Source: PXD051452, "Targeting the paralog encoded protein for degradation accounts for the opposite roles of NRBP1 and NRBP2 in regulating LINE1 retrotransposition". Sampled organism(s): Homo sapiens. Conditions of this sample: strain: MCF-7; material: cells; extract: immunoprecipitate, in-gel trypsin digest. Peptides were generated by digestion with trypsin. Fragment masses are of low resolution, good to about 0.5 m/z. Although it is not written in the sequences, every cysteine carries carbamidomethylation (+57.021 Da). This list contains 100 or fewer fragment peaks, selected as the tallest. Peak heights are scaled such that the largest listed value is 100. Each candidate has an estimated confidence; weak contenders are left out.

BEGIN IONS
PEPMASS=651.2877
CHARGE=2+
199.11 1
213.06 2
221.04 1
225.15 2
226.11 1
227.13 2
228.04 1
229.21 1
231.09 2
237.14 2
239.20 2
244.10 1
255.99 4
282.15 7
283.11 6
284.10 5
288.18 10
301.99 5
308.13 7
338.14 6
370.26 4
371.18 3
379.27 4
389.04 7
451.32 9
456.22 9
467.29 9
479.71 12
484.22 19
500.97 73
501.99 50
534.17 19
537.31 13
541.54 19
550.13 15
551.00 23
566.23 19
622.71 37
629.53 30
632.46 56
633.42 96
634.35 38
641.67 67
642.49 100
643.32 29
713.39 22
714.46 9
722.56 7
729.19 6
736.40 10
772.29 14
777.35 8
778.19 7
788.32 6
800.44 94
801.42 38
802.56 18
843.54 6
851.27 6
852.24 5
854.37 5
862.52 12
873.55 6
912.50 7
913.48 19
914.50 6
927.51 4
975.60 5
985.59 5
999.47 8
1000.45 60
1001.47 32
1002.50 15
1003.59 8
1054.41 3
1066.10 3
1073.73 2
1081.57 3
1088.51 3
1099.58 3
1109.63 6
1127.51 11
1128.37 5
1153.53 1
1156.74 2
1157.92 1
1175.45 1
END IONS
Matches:
* N[Deamidated]GESLSM[Oxidation]DYIR (confidence 0.98)
PTMs: deamidation on N1 and oxidation on M7; Theoretical neutral mass: 1300.5605 Da; Precursor mass error: +0.2 ppm; Intensity explained: 42%; Cleavages seen: 8 of 10; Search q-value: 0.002; Protein match: Intermembrane lipid transfer protein VPS13A (VPS13A, Q96RL7); Location: 1911-1921; Precursor neutral mass: 1300.561 Da; Order not fixed by the main ion series: N1-E3
Peak labels:
  288.18 y2
  301.99 b3
  389.04 b4
  451.32 y3
  484.22 b5-H2O
  500.97 y8++
  566.23 y4
  642.49 precursor-H2O++
  713.39 y5
  714.46 y5 M+1
  736.40 b7
  800.44 y6
  801.42 y6 M+1
  851.27 b8
  913.48 y7
  914.50 y7 M+1
  1000.45 y8
  1001.47 y8 M+1
  1109.63 b10-H2O
  1127.51 b10
  1128.37 b10 M+1